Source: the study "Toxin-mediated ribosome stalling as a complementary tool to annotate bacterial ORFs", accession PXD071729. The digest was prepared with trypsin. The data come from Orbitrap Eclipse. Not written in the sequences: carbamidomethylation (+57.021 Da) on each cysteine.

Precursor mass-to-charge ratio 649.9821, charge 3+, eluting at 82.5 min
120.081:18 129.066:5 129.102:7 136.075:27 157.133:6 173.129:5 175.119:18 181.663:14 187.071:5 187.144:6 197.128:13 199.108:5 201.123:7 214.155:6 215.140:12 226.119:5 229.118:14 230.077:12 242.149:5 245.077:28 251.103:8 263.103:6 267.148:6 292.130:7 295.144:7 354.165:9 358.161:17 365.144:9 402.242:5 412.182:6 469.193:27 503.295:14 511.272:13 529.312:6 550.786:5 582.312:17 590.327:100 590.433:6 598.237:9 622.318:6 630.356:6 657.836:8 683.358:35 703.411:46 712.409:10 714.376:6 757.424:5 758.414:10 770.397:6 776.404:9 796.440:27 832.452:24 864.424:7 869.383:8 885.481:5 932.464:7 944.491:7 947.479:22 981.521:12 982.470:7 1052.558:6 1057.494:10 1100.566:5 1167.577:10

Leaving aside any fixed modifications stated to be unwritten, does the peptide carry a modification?
No reportable modification.

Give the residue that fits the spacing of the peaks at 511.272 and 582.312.
Spacing 71.040 -> alanine (A), residue mass 71.037.

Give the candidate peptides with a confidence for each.
#1 GGDYQLFDAGQLTAAQHR 0.99

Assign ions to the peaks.
120.081 -> immonium F | 136.075 -> immonium Y | 175.119 -> y1 | 230.077 -> b3 | 511.272 -> y4 | 582.312 -> y5 | 657.836 -> y12(2+) | 683.358 -> y6 | 714.376 -> y13(2+) | 796.440 -> y7 | 981.521 -> y9 | 1052.558 -> y10 | 1167.577 -> y11

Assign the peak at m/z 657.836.
At m/z 657.836: y12(2+), corresponding to the last 12 residues (FDAGQLTAAQHR), charge 2+.

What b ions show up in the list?
b3.

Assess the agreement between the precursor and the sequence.
Against the calculated m/z of 649.9818, the error is +0.5 ppm.

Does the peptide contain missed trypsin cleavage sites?
No missed cleavages.